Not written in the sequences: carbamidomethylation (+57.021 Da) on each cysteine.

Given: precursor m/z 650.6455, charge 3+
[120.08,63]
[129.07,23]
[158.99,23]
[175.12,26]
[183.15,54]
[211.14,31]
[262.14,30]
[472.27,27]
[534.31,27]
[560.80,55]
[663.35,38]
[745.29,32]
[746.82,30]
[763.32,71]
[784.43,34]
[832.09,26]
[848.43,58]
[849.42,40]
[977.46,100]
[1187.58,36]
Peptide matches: {"TDM[+15.9949]ASLQPLENAEM[+15.9949]VIR": "90%"}
PTMs: oxidation on M3 and oxidation on M14; Protein: Laminin-like protein epi-1 (epi-1, Q21313); Location: 214-230; Organism: Caenorhabditis elegans; Neutral mass: 1948.915 Da; Stretches of unproven order: T1-Q7, P8-L9, N11-A12, M14-I16
Identified fragments:
ion	m/z
y8	977.46
b7	763.32
y7	848.43
y5	663.35
y7-CH4SO	784.43
y4	534.31
y1	175.12

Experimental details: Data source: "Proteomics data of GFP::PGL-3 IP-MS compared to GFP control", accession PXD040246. Sample: Caenorhabditis elegans. The enzyme used for digestion was trypsin. Recorded with HCD fragmentation (instrument: Orbitrap Exploris 480).